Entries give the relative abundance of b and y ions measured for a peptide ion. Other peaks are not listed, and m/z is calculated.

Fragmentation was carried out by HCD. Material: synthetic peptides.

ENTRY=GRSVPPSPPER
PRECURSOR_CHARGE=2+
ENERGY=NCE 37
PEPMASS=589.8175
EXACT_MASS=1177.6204
m/z = 175.119; relInt = 69; label = y1
m/z = 214.130; relInt = 20; label = b2
m/z = 249.145; relInt = 7; label = b5++
m/z = 301.162; relInt = 18; label = b3
m/z = 341.188; relInt = 9; label = b7++
m/z = 341.680; relInt = 11; label = y6++
m/z = 389.714; relInt = 2; label = b8++
m/z = 390.206; relInt = 51; label = y7++
m/z = 400.230; relInt = 28; label = b4
m/z = 401.214; relInt = 6; label = y3
m/z = 438.240; relInt = 13; label = b9++
m/z = 497.283; relInt = 4; label = b5
m/z = 498.267; relInt = 21; label = y4
m/z = 561.307; relInt = 4; label = y10++
m/z = 585.299; relInt = 8; label = y5
m/z = 594.336; relInt = 2; label = b6
m/z = 681.368; relInt = 47; label = b7
m/z = 682.352; relInt = 38; label = y6
m/z = 779.405; relInt = 100; label = y7
m/z = 878.473; relInt = 16; label = y8
m/z = 965.505; relInt = 37; label = y9
m/z = 1004.516; relInt = 24; label = b10

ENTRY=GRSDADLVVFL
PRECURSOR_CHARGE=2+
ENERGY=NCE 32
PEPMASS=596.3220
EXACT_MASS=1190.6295
m/z = 132.102; relInt = 5; label = y1
m/z = 214.130; relInt = 1; label = b2
m/z = 279.170; relInt = 54; label = y2
m/z = 301.630; relInt = 1; label = b6++
m/z = 358.172; relInt = 6; label = b7++
m/z = 378.239; relInt = 2; label = y3
m/z = 407.706; relInt = 10; label = b8++
m/z = 416.189; relInt = 2; label = b4
m/z = 457.241; relInt = 2; label = b9++
m/z = 487.226; relInt = 1; label = b5
m/z = 602.253; relInt = 19; label = b6
m/z = 715.337; relInt = 51; label = b7
m/z = 814.405; relInt = 100; label = b8
m/z = 913.474; relInt = 90; label = b9
m/z = 1060.542; relInt = 7; label = b10

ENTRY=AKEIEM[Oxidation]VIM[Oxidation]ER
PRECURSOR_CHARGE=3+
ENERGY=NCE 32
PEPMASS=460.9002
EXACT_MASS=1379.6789
m/z = 175.119; relInt = 25; label = y1
m/z = 200.139; relInt = 20; label = b2
m/z = 226.102; relInt = 1; label = y3++
m/z = 282.644; relInt = 11; label = y4++
m/z = 286.158; relInt = 5; label = b5++
m/z = 304.162; relInt = 17; label = y2
m/z = 329.182; relInt = 14; label = b3
m/z = 332.178; relInt = 2; label = y5++
m/z = 359.676; relInt = 19; label = b6++
m/z = 405.696; relInt = 1; label = y6++
m/z = 409.210; relInt = 1; label = b7++
m/z = 442.266; relInt = 12; label = b4
m/z = 451.197; relInt = 96; label = y3
m/z = 470.217; relInt = 1; label = y7++
m/z = 564.281; relInt = 100; label = y4
m/z = 571.309; relInt = 27; label = b5
m/z = 663.349; relInt = 38; label = y5
m/z = 718.344; relInt = 26; label = b6
m/z = 810.385; relInt = 3; label = y6
m/z = 817.412; relInt = 14; label = b7
m/z = 939.427; relInt = 2; label = y7

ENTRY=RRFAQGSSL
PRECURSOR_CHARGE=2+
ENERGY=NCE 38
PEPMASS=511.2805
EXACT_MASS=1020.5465
m/z = 132.102; relInt = 62; label = y1
m/z = 219.134; relInt = 100; label = y2
m/z = 266.161; relInt = 10; label = b4++
m/z = 306.166; relInt = 10; label = y3
m/z = 313.210; relInt = 7; label = b2
m/z = 330.190; relInt = 19; label = b5++
m/z = 358.701; relInt = 15; label = b6++
m/z = 402.217; relInt = 24; label = b7++
m/z = 445.733; relInt = 48; label = b8++
m/z = 531.315; relInt = 31; label = b4
m/z = 716.395; relInt = 18; label = b6

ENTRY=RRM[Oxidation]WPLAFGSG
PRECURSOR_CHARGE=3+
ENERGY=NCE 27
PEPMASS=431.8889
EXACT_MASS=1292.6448
m/z = 163.071; relInt = 26; label = y2
m/z = 220.093; relInt = 3; label = y3
m/z = 323.666; relInt = 1; label = b4++
m/z = 372.192; relInt = 1; label = b5++
m/z = 428.734; relInt = 7; label = b6++
m/z = 464.253; relInt = 60; label = b7++
m/z = 537.787; relInt = 42; label = b8++
m/z = 566.298; relInt = 100; label = b9++
m/z = 609.814; relInt = 31; label = b10++

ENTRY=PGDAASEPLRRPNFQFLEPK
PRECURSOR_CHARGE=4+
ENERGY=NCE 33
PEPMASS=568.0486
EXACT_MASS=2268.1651
m/z = 147.113; relInt = 17; label = y1
m/z = 155.081; relInt = 13; label = b2
m/z = 187.108; relInt = 1; label = y3++
m/z = 244.166; relInt = 100; label = y2
m/z = 270.108; relInt = 13; label = b3
m/z = 341.146; relInt = 8; label = b4
m/z = 373.208; relInt = 2; label = y3
m/z = 412.183; relInt = 2; label = b5
m/z = 546.278; relInt = 11; label = b15+++
m/z = 547.979; relInt = 10; label = y13+++
m/z = 595.301; relInt = 19; label = b16+++
m/z = 620.004; relInt = 3; label = y15+++
m/z = 632.995; relInt = 10; label = b17+++
m/z = 638.346; relInt = 2; label = y10++
m/z = 643.683; relInt = 9; label = y16+++
m/z = 667.362; relInt = 22; label = y17+++
m/z = 676.010; relInt = 21; label = b18+++
m/z = 705.704; relInt = 24; label = y18+++
m/z = 724.711; relInt = 81; label = y19+++
m/z = 818.913; relInt = 5; label = b15++
m/z = 821.465; relInt = 2; label = y13++
m/z = 892.447; relInt = 19; label = b16++
m/z = 948.989; relInt = 9; label = b17++

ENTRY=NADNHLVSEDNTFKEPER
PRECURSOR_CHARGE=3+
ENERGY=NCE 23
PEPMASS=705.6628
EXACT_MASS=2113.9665
m/z = 175.119; relInt = 48; label = y1
m/z = 186.087; relInt = 29; label = b2
m/z = 301.114; relInt = 22; label = b3
m/z = 401.214; relInt = 64; label = y3
m/z = 403.214; relInt = 18; label = y6++
m/z = 453.738; relInt = 14; label = y7++
m/z = 510.759; relInt = 89; label = y8++
m/z = 530.257; relInt = 64; label = y4
m/z = 552.216; relInt = 38; label = b5
m/z = 568.273; relInt = 49; label = y9++
m/z = 605.260; relInt = 14; label = b11++
m/z = 632.794; relInt = 27; label = y10++
m/z = 655.784; relInt = 39; label = b12++
m/z = 658.352; relInt = 47; label = y5
m/z = 665.300; relInt = 67; label = b6
m/z = 676.310; relInt = 100; label = y11++
m/z = 725.844; relInt = 99; label = y12++
m/z = 764.369; relInt = 52; label = b7
m/z = 782.386; relInt = 96; label = y13++
m/z = 805.420; relInt = 41; label = y6
m/z = 850.916; relInt = 71; label = y14++
m/z = 851.401; relInt = 43; label = b8
m/z = 857.887; relInt = 46; label = b15++
m/z = 907.937; relInt = 27; label = y15++
m/z = 965.451; relInt = 67; label = y16++
m/z = 970.935; relInt = 38; label = b17++
m/z = 1095.470; relInt = 36; label = b10
m/z = 1209.513; relInt = 12; label = b11

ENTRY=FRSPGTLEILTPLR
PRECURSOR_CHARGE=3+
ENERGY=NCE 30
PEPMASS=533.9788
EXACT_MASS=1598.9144
m/z = 175.119; relInt = 26; label = y1
m/z = 193.132; relInt = 3; label = y3++
m/z = 243.655; relInt = 4; label = y4++
m/z = 288.203; relInt = 4; label = y2
m/z = 356.739; relInt = 2; label = y6++
m/z = 380.211; relInt = 15; label = b7++
m/z = 385.256; relInt = 53; label = y3
m/z = 391.209; relInt = 3; label = b3
m/z = 444.732; relInt = 31; label = b8++
m/z = 486.303; relInt = 90; label = y4
m/z = 501.274; relInt = 11; label = b9++
m/z = 545.283; relInt = 8; label = b5
m/z = 557.816; relInt = 3; label = b10++
m/z = 599.388; relInt = 100; label = y5
m/z = 608.340; relInt = 5; label = b11++
m/z = 646.331; relInt = 38; label = b6
m/z = 712.472; relInt = 48; label = y6
m/z = 726.930; relInt = 10; label = y13++
m/z = 759.415; relInt = 33; label = b7
m/z = 841.514; relInt = 23; label = y7
m/z = 888.457; relInt = 95; label = b8
m/z = 1001.541; relInt = 27; label = b9

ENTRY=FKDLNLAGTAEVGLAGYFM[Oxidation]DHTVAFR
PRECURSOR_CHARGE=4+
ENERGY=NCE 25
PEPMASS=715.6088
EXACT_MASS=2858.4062
m/z = 175.119; relInt = 3; label = y1
m/z = 393.224; relInt = 3; label = y3
m/z = 567.280; relInt = 9; label = y15+++
m/z = 570.269; relInt = 8; label = y9++
m/z = 580.801; relInt = 8; label = b11++
m/z = 630.335; relInt = 7; label = b12++
m/z = 651.800; relInt = 10; label = y10++
m/z = 658.846; relInt = 9; label = b13++
m/z = 680.311; relInt = 86; label = y11++
m/z = 715.388; relInt = 68; label = b14++
m/z = 731.409; relInt = 3; label = b6
m/z = 772.372; relInt = 23; label = y13++
m/z = 800.882; relInt = 100; label = y14++
m/z = 850.417; relInt = 25; label = y15++
m/z = 914.938; relInt = 13; label = y16++
m/z = 950.457; relInt = 4; label = y17++
m/z = 960.515; relInt = 3; label = b9
m/z = 1029.491; relInt = 3; label = y19++
m/z = 1160.595; relInt = 15; label = b11
m/z = 1316.684; relInt = 4; label = b13